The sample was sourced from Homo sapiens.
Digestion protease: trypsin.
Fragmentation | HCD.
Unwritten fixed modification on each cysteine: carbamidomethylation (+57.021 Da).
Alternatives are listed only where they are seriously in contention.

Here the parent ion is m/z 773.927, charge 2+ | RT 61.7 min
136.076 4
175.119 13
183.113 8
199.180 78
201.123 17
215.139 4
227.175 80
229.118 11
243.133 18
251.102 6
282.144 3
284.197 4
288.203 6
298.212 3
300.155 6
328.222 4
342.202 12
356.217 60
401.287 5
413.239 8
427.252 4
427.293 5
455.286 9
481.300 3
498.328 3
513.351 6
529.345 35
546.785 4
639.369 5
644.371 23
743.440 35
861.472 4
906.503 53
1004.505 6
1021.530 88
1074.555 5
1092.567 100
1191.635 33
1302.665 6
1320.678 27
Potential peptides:
1. LLEVAN[+0.9840]YVDQLLR [0.99]
Modifications: deamidation on N6 | Molecular formula: C70H115N17O22 | Monoisotopic mass: 1545.8403 Da | Protein: Disintegrin and metalloproteinase domain-containing protein 33 (ADAM33, Q9BZ11) | Protein's organism: Homo sapiens | Measured neutral mass: 1545.839 Da
What each peak is:
136.08	imm(Y)
175.12	y1+
199.18	a2+
201.12	int. EV-CO
215.14	int. LE-CO
227.18	b2+
229.12	int. EV
243.13	int. LE
282.14	int. EVA-H2O
288.20	y2+
300.16	int. EVA
328.22	a3+
342.20	int. LEV
356.22	b3+
401.29	y3+
413.24	int. LEVA
427.29	a4+
455.29	b4+
529.35	y4+
546.79	y9++
644.37	y5+
743.44	y6+
906.50	y7+
1004.51	y8-NH3+
1021.53	y8+
1074.56	y9-H2O+
1092.57	y9+
1191.64	y10+
1302.67	y11-H2O+
1320.68	y11+